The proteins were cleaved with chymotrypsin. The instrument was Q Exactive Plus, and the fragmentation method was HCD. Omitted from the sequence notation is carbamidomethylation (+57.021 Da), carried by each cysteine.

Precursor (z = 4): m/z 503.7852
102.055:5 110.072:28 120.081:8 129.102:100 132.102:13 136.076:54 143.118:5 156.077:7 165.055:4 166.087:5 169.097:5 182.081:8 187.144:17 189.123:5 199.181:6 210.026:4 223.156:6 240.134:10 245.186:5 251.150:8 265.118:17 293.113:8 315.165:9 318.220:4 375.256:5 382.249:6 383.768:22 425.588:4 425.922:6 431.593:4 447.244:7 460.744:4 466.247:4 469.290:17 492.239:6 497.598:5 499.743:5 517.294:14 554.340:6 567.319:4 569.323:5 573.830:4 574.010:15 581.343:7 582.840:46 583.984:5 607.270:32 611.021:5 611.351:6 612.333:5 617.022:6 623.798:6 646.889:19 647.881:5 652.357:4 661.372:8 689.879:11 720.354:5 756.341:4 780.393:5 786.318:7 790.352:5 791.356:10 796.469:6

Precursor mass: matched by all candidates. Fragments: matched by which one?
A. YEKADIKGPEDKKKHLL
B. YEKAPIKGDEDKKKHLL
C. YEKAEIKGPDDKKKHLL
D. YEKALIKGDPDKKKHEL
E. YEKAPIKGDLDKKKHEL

Option A. Looking at matched b and y ions, we get 16 for A, 10 for B, 10 for C, 6 for D and 6 for E.

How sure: 0.99
Peaks accounted for: 102.055 -> E immonium; 110.072 -> H immonium; 132.102 -> y1; 136.076 -> Y immonium; 223.156 -> int HL-CO; 245.186 -> y2; 251.150 -> int HL; 265.118 -> a2; 293.113 -> b2; 315.165 -> int KAD; 375.256 -> y6-NH3++; 382.249 -> y3; 383.768 -> y6++; 431.593 -> y11+++; 469.290 -> y12+++; 492.239 -> b4; 573.830 -> y10-H2O++; 574.010 -> y15+++; 582.840 -> y10++; 607.270 -> b5; 617.022 -> y16+++; 623.798 -> b11++; 646.889 -> y11++; 720.354 -> b6; 796.469 -> y14++